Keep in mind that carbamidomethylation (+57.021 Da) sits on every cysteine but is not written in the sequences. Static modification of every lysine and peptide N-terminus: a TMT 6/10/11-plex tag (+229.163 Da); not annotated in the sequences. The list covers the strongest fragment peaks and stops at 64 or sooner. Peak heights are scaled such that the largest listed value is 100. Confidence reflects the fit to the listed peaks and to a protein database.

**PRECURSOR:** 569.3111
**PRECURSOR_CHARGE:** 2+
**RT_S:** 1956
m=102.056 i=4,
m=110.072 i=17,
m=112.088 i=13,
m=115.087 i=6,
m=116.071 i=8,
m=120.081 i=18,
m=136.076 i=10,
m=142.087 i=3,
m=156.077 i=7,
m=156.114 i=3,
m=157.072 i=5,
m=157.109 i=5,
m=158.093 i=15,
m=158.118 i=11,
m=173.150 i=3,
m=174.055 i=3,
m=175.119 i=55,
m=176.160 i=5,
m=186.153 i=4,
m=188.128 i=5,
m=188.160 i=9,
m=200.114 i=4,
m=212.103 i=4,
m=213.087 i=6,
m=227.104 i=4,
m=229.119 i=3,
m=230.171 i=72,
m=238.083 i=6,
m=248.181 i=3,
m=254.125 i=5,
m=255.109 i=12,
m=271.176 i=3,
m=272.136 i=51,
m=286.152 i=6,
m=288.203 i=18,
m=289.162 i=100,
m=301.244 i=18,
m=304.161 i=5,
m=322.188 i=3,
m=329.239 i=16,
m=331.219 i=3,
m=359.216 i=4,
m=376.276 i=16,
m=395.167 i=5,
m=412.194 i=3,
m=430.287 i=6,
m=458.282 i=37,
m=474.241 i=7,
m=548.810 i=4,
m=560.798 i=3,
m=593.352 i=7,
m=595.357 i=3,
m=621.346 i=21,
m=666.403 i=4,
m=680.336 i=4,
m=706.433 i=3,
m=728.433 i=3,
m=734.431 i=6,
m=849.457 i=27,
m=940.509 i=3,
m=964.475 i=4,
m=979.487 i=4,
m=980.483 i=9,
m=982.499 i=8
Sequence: VEYLN[+0.9840]NR [very high, 99%]
Mods: deamidation on N5 | Precursor error: +4.2 ppm | Matched intensity: 64% | Taxon: Mus musculus
Peak labels: 289.16 y_2; 230.17 whole tag; 175.12 y_1; 272.14 y_2-NH3; 458.28 b_2; 849.46 b_5; 621.35 b_3; 301.24 a_1; 329.24 b_1; 158.09 y_1-NH3; 112.09 immonium R-NH3; 136.08 immonium Y; 593.35 a_3; 430.29 a_2; 734.43 b_4; 157.11 y_1-H2O; 680.34 y_5; 102.06 immonium E; 229.12 internal LN[+0.9840]; 560.80 precursor-NH3++; 706.43 a_4

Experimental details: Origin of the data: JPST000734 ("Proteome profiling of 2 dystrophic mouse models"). organism=Mus musculus. Sample details: strain: C57BL/6 background; material: tibialis anterior muscle; health: mixed: healthy and Duchenne muscular dystrophy models; multiplexed genotypes: wild type, mdx, mdx52 (3 mice each); fraction: IEF fraction 33. The digestion used trypsin. For these measurements the instrument was Q Exactive and fragmentation was done by HCD.